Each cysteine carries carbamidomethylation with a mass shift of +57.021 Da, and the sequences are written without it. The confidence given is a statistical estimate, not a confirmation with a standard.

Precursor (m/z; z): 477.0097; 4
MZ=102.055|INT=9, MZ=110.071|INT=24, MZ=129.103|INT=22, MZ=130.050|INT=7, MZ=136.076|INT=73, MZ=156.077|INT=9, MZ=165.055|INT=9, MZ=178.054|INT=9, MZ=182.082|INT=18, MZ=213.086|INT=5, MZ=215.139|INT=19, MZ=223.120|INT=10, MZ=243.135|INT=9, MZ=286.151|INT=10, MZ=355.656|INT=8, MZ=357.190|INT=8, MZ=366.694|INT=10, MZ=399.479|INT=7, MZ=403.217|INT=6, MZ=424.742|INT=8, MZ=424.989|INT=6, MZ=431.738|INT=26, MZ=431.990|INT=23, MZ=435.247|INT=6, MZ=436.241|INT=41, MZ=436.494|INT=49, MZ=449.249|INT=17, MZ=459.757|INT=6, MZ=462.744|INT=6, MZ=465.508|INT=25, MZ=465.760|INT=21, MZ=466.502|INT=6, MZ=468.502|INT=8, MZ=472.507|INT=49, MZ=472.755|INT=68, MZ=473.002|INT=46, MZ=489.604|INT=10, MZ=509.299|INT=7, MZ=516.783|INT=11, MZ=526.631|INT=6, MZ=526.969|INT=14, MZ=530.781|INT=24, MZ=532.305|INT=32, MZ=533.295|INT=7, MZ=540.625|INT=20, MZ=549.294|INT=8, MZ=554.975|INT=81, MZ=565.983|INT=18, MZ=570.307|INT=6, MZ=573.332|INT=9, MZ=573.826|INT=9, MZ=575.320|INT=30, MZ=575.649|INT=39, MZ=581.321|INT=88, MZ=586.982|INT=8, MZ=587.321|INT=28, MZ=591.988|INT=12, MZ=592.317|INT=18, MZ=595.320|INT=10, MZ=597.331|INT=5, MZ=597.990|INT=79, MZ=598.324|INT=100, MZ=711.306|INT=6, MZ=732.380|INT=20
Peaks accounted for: 182.082 [y1+], 595.320 [y4+], 732.380 [y5+], 366.694 [y5++], 540.625 [y13+++], 130.050 [b1+], 286.151 [b2+], 357.190 [b6++], 449.249 [b8++], 530.781 [b9++], 587.321 [b10++], 489.604 [b12+++], 532.305 [b13+++], 575.320 [b14+++], 102.055 [a1+], 472.507 [precursor-H2O++++], 472.755 [precursor-NH3++++], 110.071 [Imm-H], 136.076 [Imm-Y], 473.002 [precursor-NH3++++ M+1]
Putative peptide: (+42.01)-SRPSSRAIYLHRKEY - 0.99
Mods: acetylation on the N-terminus
Intensity explained: 37%
Cleavages seen: 10 of 14
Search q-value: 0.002
Source protein: Epidermal growth factor receptor kinase substrate 8-like protein 3 (EPS8L3, Q8TE67)
Precursor neutral mass: 1904.010 Da

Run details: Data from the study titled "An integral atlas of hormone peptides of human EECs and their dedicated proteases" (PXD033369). The sample originates from Homo sapiens. Sample conditions: genotype: wild type. No enzymatic digestion preceded the measurement of these peptides. Acquired on Orbitrap Exploris 480.